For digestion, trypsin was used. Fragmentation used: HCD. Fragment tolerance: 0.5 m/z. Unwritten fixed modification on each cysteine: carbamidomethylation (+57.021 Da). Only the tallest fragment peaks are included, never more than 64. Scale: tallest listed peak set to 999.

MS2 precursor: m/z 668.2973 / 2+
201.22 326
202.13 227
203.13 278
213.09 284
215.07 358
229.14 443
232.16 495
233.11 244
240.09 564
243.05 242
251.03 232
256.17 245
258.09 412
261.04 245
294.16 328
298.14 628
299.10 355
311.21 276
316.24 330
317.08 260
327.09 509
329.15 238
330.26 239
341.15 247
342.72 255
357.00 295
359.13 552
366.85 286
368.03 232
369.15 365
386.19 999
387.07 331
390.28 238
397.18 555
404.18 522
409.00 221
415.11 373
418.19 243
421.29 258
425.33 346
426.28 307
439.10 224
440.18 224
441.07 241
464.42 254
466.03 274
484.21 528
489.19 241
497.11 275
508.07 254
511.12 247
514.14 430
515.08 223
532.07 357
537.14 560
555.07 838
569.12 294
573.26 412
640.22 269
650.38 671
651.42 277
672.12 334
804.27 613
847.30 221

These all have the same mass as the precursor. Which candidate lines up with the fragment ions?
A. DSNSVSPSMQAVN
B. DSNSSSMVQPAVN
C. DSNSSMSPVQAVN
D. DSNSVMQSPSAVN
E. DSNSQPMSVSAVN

E.

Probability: 0.98
Explained peaks: b2 = 203.13 | y2 = 232.16 | b4-H2O = 386.19 | b4-H2O iso1 = 387.07 | y4 = 390.28 | b4 = 404.18 | y5 = 489.19 | b5-H2O = 514.14 | b5 = 532.07 | y8 = 804.27 | b8 = 847.30